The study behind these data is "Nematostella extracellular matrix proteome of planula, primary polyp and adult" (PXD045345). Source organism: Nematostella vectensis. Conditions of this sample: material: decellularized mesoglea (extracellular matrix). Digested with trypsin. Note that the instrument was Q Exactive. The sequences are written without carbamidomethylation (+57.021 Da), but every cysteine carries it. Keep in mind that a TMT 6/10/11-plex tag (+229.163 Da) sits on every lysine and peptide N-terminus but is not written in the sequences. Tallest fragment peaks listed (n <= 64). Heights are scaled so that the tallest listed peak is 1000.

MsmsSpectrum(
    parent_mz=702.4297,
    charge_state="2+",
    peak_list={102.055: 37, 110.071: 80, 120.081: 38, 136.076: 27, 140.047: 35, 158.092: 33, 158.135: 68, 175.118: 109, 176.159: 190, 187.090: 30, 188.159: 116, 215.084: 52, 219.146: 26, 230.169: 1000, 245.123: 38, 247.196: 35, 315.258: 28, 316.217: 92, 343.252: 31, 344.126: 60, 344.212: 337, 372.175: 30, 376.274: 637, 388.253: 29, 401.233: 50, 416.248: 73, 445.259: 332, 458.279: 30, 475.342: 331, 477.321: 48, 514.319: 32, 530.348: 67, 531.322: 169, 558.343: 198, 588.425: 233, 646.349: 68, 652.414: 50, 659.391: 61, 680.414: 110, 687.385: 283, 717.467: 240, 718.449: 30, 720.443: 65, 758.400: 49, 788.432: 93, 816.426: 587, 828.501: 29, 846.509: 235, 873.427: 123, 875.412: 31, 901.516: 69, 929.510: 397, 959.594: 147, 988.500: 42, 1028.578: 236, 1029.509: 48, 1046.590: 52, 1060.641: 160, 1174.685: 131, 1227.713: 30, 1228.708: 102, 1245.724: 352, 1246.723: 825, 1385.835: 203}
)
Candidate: NTLEEIVK
Est. probability: 99%
Mods: only the fixed ones
Molecular formula: C57[13C]8H112N12[15N]2O19
Calculated monoisotopic mass: 1402.8437 Da
Precursor mass error: +0.8 ppm
Intensity explained: 61%
Protein's organism: Nematostella vectensis
Residues the ladder does not order: none
Fragment annotation:
- 376.274: y1
- 475.342: y2
- 588.425: y3
- 717.467: y4
- 846.509: y5
- 959.594: y6
- 1060.641: y7
- 344.212: b1
- 445.259: b2
- 558.343: b3
- 687.385: b4
- 816.426: b5
- 929.510: b6
- 1028.578: b7
- 828.501: y5-H2O
- 316.217: a1
- 530.348: a3
- 659.391: a4
- 788.432: a5
- 901.516: a6
- 372.175: LEE internal
- 102.055: immonium E
- 230.169: whole tag